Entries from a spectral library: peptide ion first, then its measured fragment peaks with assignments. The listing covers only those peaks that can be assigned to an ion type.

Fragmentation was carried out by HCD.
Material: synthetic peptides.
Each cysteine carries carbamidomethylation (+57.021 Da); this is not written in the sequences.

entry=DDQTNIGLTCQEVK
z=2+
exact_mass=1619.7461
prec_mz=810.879
#MZ | Abundance | annotation
101.071 | 25 | Imm-Q
147.113 | 63 | y1+
231.060 | 50 | b2+
246.181 | 34 | y2+
341.108 | 26 | b3-H2O+
359.119 | 80 | b3+
375.223 | 26 | y3+
442.157 | 40 | b4-H2O+
460.166 | 66 | b4+
503.281 | 26 | y4+
556.198 | 78 | b5-H2O+
557.183 | 42 | b5-NH3+
574.210 | 74 | b5+
659.300 | 28 | a6+
663.313 | 84 | y5+
669.282 | 55 | b6-H2O+
670.270 | 86 | b6-NH3+
686.847 | 47 | y12-H2O++
687.291 | 230 | b6+
744.316 | 31 | b7+
764.361 | 214 | y6+
801.868 | 96 | precursor-H2O++
877.445 | 100 | y7+
916.450 | 33 | y8-H2O+
934.464 | 1000 | y8+
1047.547 | 192 | y9+
1161.591 | 136 | y10+
1262.641 | 148 | y11+
Estimated confidence: secure

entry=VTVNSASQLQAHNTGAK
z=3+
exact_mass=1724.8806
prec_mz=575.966
#MZ | Abundance | annotation
129.102 | 73 | y1-H2O+
130.086 | 51 | y1-NH3+
138.091 | 48 | y3++
147.113 | 109 | y1+
159.076 | 49 | int. SA
173.128 | 981 | a2+
174.087 | 51 | int. NS-CO
183.112 | 340 | b2-H2O+
201.123 | 679 | b2+
202.082 | 168 | int. NS
214.118 | 138 | int. VN
216.098 | 100 | int. SQ
218.149 | 44 | y2+
255.109 | 45 | int. NSA-H2O
273.118 | 104 | int. NSA
275.171 | 107 | y3+
282.180 | 234 | b3-H2O+
283.140 | 53 | int. VNS-H2O
301.149 | 75 | int. VNS
315.165 | 68 | int. TVN
360.151 | 44 | int. NSAS
376.218 | 109 | y4+
470.258 | 85 | y9++
490.261 | 205 | y5+
525.770 | 84 | y10-NH3++
534.287 | 67 | y10++
569.281 | 51 | y11-NH3++
577.798 | 424 | y11++
604.311 | 41 | y12-H2O++
613.317 | 366 | y12++
627.320 | 320 | y6+
647.826 | 109 | y13-H2O++
656.832 | 598 | y13++
698.357 | 486 | y7+
704.849 | 173 | y14-H2O++
705.343 | 398 | y14-NH3++
713.854 | 1000 | y14++
754.383 | 75 | y15-H2O++
754.876 | 177 | b15++
763.388 | 497 | y15++
804.910 | 43 | y16-H2O++
805.402 | 101 | y16-NH3++
808.406 | 55 | y8-H2O+
809.390 | 122 | y8-NH3+
813.912 | 214 | y16++
826.415 | 410 | y8+
939.499 | 371 | y9+
1050.533 | 61 | y10-NH3+
1067.557 | 118 | y10+
1137.561 | 42 | y11-NH3+
1154.589 | 273 | y11+
1225.622 | 81 | y12+
1312.662 | 63 | y13+
Estimated confidence: secure

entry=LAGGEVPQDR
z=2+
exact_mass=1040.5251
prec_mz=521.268
#MZ | Abundance | annotation
102.054 | 30 | Imm-E
115.050 | 42 | int. GG
157.133 | 501 | a2+
175.118 | 299 | y1+
185.128 | 249 | b2+
186.087 | 30 | int. AGG
187.071 | 49 | int. GE
226.118 | 75 | int. PQ
242.150 | 43 | b3+
244.092 | 138 | int. QD
315.129 | 95 | int. AGGE
341.144 | 46 | int. PQD
343.160 | 42 | int. GGEV
418.201 | 26 | y3+
498.229 | 233 | y4-NH3+
515.256 | 896 | y4+
614.324 | 356 | y5+
743.365 | 77 | y6+
800.389 | 108 | y7+
840.385 | 30 | y8-NH3+
857.409 | 1000 | y8+
928.445 | 366 | y9+
Estimated confidence: secure

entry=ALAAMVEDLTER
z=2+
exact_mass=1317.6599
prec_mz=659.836
#MZ | Abundance | annotation
157.133 | 366 | a2+
175.118 | 62 | y1+
185.128 | 482 | b2+
215.138 | 39 | int. LT
256.165 | 516 | b3+
274.121 | 101 | int. AAM
299.206 | 108 | a4+
304.161 | 55 | y2+
327.202 | 381 | b4+
373.190 | 60 | int. AAMV
387.203 | 63 | int. LAAM
405.208 | 118 | y3+
430.248 | 78 | a5+
431.220 | 46 | y7++
458.242 | 246 | b5+
496.740 | 136 | y8++
518.293 | 73 | y4+
529.315 | 37 | a6+
532.256 | 72 | y9++
557.310 | 188 | b6+
567.776 | 128 | y10++
633.320 | 271 | y5+
650.829 | 92 | precursor-H2O++
686.353 | 48 | b7+
762.361 | 827 | y6+
801.380 | 49 | b8+
861.430 | 1000 | y7+
992.469 | 925 | y8+
1063.508 | 470 | y9+
1134.544 | 608 | y10+
Estimated confidence: secure